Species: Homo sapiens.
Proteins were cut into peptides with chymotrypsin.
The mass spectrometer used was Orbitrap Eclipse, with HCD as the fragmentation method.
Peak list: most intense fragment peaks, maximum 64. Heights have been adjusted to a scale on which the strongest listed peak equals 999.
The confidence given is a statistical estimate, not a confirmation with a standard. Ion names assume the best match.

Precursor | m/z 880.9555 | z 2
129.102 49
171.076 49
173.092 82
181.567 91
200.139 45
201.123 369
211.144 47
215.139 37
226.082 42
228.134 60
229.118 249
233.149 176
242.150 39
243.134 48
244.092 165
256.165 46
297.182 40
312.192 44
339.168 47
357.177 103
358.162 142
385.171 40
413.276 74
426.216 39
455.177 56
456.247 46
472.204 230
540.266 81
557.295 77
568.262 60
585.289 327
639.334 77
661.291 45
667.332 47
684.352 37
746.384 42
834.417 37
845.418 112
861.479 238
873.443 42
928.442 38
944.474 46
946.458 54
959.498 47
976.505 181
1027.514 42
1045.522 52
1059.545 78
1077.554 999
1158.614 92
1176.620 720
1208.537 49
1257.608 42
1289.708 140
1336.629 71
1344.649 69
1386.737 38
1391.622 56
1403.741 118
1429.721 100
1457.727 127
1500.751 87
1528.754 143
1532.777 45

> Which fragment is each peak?
y2 (233.149), y8 (861.479), y9 (976.505), y10 (1077.554), y11 (1176.620), y12 (1289.708), y13 (1403.741), y14 (1532.777), b2 (229.118), b3 (358.162), b4 (472.204), b5 (585.289), b6 (684.352), b11 (1257.608), b12 (1344.649), b13 (1457.727), b14 (1528.754), y2-H2O (215.139), y10-H2O (1059.545), y11-H2O (1158.614), b4-NH3 (455.177), b5-NH3 (568.262), b6-NH3 (667.332), a2 (201.123), a5 (557.295), a13 (1429.721), AT internal (173.092), NL-CO internal (200.139), EN-H2O internal (226.082), NL internal (228.134), LE internal (243.134), EN internal (244.092), LEN-H2O internal (339.168), LEN internal (357.177), ENLV internal (456.247)

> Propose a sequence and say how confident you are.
{"DLENLVTDSNRSIATL": "very strong"}

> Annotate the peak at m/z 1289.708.
The signal at m/z 1289.708 is annotated y12: the last 12 residues (LVTDSNRSIATL), charge 1+.